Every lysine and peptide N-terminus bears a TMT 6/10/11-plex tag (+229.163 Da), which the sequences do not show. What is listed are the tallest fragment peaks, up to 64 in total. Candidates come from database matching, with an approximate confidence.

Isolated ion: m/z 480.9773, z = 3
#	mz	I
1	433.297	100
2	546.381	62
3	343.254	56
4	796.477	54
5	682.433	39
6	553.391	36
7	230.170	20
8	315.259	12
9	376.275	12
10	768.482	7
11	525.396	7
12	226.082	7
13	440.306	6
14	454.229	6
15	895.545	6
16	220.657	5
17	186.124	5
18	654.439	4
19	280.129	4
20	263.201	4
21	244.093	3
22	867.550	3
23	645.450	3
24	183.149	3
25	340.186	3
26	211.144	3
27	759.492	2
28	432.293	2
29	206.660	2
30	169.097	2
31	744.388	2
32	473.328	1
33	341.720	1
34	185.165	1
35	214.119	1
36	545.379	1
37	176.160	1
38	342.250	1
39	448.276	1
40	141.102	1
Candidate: IPIENVLGK - 99%
Formula: C61[13C]8H119N13[15N]2O17
Intensity explained: 94%
Bonds covered: 8 of 8
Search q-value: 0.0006
Residues whose order the peaks leave open: none
Ions assigned: 376.275: y1+ | 433.297: y2+ | 546.381: y3+ | 645.450: y4+ | 759.492: y5+ | 343.254: b1+ | 440.306: b2+ | 553.391: b3+ | 682.433: b4+ | 796.477: b5+ | 895.545: b6+ | 315.259: a1+ | 525.396: a3+ | 654.439: a4+ | 768.482: a5+ | 867.550: a6+ | 183.149: internal PI-CO | 186.124: internal NV-CO | 211.144: internal PI | 214.119: internal NV | 226.082: internal EN-H2O | 244.093: internal EN | 340.186: internal PIE | 454.229: internal PIEN | 230.170: whole tag

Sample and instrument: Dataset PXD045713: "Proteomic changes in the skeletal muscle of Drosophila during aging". In terms of species, the sample is from Drosophila melanogaster. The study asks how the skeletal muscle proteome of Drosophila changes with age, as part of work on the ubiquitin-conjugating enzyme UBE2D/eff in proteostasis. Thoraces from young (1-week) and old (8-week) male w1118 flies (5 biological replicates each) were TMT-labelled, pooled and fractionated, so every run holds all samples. Sample details: run type: fraction series; strain: w1118; material: thorax (skeletal muscle), male; mixed conditions: age 1 week and 8 weeks; fraction: 7. Proteolytic enzyme: trypsin. Instrument: Orbitrap Fusion; fragmentation: HCD.